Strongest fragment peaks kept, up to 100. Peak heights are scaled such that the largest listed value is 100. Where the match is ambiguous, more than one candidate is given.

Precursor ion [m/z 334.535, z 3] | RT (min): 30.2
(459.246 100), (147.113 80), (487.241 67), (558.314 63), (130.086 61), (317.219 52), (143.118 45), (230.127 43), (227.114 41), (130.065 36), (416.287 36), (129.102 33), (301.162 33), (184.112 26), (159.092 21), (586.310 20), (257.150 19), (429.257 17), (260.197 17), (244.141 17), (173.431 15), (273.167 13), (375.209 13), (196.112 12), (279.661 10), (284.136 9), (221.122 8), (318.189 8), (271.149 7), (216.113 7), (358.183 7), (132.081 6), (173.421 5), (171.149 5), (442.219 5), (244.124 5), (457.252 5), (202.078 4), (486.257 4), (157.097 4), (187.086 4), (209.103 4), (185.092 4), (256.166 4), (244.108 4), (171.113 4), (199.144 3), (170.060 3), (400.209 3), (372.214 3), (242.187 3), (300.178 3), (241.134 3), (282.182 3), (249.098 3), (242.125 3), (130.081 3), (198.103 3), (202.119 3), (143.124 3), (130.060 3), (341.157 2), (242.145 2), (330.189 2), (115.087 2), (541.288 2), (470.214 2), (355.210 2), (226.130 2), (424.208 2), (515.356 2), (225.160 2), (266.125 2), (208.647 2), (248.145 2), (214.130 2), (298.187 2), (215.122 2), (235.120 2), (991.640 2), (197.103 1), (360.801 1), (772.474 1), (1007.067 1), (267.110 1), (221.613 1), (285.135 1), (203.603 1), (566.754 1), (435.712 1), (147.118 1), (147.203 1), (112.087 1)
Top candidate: SRGWVVGIK
ID confidence: very high, 99%
Molecular formula: C46H76N14O11; Intensity explained: 69%; Backbone bonds with an ion: 7 of 8; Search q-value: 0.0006; From protein: Fructose-bisphosphate aldolase A (B5DGM7); Protein's organism: Salmo salar; Neutral mass: 1000.583 Da; Order taken from the database: S1-R2
Ion assignments: 112.087 (immonium R-NH3), 129.102 (y1-H2O), 130.086 (y1-NH3), 143.118 (internal GI-CO), 147.113 (y1), 157.097 (internal VG), 159.092 (immonium W), 171.113 (internal GI), 171.149 (internal VV-CO), 199.144 (internal VV), 208.647 (y4^2+), 214.130 (internal RG), 216.113 (internal GW-CO), 226.130 (b2-H2O), 227.114 (b2-NH3), 235.120 (b4-H2O^2+), 242.187 (y2-H2O), 244.108 (internal GW), 244.124 (b4^2+), 244.141 (b2), 256.166 (internal VVG), 260.197 (y2), 273.167 (a3), 284.136 (b3-NH3), 301.162 (b3), 317.219 (y3), 400.209 (internal RGW), 416.287 (y4), 459.246 (a4), 470.214 (b4-NH3), 487.241 (b4), 515.356 (y5), 558.314 (a5), 586.310 (b5)

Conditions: The peptides result from digestion with trypsin. Precursors were fragmented using HCD; instrument: Orbitrap Fusion.